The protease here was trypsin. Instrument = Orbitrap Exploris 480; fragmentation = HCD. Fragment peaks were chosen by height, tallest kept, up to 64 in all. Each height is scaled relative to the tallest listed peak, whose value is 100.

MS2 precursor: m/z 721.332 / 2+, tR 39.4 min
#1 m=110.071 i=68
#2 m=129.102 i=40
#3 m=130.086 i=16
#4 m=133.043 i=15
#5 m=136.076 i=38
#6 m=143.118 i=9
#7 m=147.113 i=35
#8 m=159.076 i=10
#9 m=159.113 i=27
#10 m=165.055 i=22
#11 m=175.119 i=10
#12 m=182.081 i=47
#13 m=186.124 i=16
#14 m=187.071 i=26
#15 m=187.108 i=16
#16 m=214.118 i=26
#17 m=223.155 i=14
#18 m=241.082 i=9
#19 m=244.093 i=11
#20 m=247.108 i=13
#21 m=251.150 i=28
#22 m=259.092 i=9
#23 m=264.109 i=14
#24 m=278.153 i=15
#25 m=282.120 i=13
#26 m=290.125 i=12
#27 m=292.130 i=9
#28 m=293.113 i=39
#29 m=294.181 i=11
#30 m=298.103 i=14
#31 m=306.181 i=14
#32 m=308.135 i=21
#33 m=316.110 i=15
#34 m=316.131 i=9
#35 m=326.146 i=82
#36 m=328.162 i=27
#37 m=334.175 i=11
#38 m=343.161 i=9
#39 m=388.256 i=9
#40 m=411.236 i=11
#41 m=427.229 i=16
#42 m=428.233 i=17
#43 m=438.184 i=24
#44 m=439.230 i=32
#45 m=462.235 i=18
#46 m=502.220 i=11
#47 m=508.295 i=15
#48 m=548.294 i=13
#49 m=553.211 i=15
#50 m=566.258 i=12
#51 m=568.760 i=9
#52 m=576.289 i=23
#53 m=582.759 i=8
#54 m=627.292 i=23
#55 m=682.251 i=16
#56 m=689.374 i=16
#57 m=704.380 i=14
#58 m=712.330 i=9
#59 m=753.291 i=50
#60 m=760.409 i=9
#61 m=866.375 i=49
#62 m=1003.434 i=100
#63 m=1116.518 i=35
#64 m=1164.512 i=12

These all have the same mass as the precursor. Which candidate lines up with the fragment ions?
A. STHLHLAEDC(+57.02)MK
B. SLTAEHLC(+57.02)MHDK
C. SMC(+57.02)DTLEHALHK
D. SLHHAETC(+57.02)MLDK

Candidate A, STHLHLAEDC(+57.02)MK.

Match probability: 0.99
Peaks accounted for: 110.071 (immonium H), 129.102 (y1-H2O), 130.086 (y1-NH3), 133.043 (immonium C(cam)), 147.113 (y1), 223.155 (internal-HL-CO), 251.150 (internal-HL), 278.153 (y2), 308.135 (b3-H2O), 326.146 (b3), 411.236 (a4), 438.184 (y3), 439.230 (b4), 502.220 (y8^2), 548.294 (a5), 553.211 (y4), 576.289 (b5), 582.759 (b10^2), 627.292 (y10^2), 682.251 (y5), 689.374 (b6), 712.330 (parent-H2O^2), 753.291 (y6), 760.409 (b7), 866.375 (y7), 1003.434 (y8), 1116.518 (y9), 1164.512 (b10)